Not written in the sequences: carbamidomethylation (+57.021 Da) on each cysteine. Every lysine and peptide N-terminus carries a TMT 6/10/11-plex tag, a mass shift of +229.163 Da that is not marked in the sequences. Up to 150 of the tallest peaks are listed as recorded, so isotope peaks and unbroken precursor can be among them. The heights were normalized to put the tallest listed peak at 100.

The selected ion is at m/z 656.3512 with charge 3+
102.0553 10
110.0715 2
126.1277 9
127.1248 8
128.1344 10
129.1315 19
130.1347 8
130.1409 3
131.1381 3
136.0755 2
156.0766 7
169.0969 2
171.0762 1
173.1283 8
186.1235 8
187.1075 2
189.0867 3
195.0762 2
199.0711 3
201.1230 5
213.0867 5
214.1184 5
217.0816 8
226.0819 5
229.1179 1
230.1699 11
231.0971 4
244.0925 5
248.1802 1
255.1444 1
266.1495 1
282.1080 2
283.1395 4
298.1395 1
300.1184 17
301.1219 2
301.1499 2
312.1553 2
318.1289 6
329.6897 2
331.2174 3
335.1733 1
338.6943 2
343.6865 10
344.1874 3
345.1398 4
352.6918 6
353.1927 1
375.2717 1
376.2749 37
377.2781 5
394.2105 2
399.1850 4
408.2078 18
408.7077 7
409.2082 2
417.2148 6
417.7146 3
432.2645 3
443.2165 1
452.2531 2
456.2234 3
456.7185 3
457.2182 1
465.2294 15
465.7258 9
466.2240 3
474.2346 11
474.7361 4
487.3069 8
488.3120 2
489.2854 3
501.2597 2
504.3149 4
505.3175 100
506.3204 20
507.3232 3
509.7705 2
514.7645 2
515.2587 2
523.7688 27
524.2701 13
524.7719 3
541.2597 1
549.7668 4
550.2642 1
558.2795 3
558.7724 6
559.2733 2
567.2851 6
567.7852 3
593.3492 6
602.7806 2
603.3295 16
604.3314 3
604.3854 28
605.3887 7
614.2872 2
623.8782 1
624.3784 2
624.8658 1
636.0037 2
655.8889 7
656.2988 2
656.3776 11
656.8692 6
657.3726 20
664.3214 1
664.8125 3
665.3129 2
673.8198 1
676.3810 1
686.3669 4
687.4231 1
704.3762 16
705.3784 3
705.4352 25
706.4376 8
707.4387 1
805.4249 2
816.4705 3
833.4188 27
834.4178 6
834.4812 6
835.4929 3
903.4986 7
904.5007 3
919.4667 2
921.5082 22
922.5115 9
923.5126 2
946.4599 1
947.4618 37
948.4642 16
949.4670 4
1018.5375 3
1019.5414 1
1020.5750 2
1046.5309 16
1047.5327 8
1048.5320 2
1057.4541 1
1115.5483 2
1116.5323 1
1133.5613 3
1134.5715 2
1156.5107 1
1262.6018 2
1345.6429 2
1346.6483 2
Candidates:
1. TTGNTENVSETVEK (prob. 0.99)
Error: +2.9 ppm
Share of listed intensity explained: 69%
Bond coverage: 13 of 13
Protein: Flavodoxin (DQK91_10335, A0A6P1ZH82)
Protein's organism: Oceanidesulfovibrio marinus
Observed mass: 1966.032 Da
Specificity: one end was not made by the enzyme
Residues the ladder does not order: none
Explained peaks: 376.2749 y1, 505.3175 y2, 604.3854 y3, 705.4352 y4, 834.4812 y5, 921.5082 y6, 1020.5750 y7, 331.2174 b1, 432.2645 b2, 489.2854 b3, 603.3295 b4, 704.3762 b5, 833.4188 b6, 947.4618 b7, 1046.5309 b8, 1133.5613 b9, 1262.6018 b10, 487.3069 y2-18, 687.4231 y4-18, 816.4705 y5-18, 903.4986 y6-18, 452.2531 y6-18^2+, 686.3669 b5-18, 1115.5483 b9-18, 1116.5323 b9-17, 1345.6429 b11-18, 676.3810 a5, 805.4249 a6, 919.4667 a7, 1018.5375 a8, 169.0969 int VS-18, 173.1283 int TV-28, 186.1235 int NV-28, 187.1075 int VS, 189.0867 int SE-28, 199.0711 int SE-18, 201.1230 int TV, 213.0867 int TE-18, 214.1184 int NV, 217.0816 int SE, 226.0819 int EN-18, 229.1179 int VE, 231.0971 int TE, 244.0925 int EN, 283.1395 int NVS-18, 300.1184 int SET-18, 301.1499 int NVS, 318.1289 int SET, 345.1398 int NTE, 102.0553 imm(E), 230.1699 whole tag, 126.1277 reporter, 127.1248 reporter, 128.1344 reporter, 129.1315 reporter, 130.1347 reporter, 130.1409 reporter, 131.1381 reporter, 301.1219 int SET-18 isotope, 377.2781 y1 isotope, 488.3120 y2-18 isotope, 506.3204 y2 isotope, 507.3232 y2 2nd isotope, 604.3314 b4 isotope, 605.3887 y3 isotope, 705.3784 b5 isotope, 706.4376 y4 isotope, 707.4387 y4 2nd isotope, 834.4178 b6 isotope, 904.5007 y6-18 isotope, 922.5115 y6 isotope, 923.5126 y6 2nd isotope, 948.4642 b7 isotope, 949.4670 b7 2nd isotope, 1019.5414 a8 isotope, 1047.5327 b8 isotope, 1048.5320 b8 2nd isotope, 1134.5715 b9 isotope, 1346.6483 b11-18 isotope

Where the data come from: Sample from Oceanidesulfovibrio marinus. Enzyme: trypsin. Fragment spectra were generated by HCD and measured on Q Exactive Plus.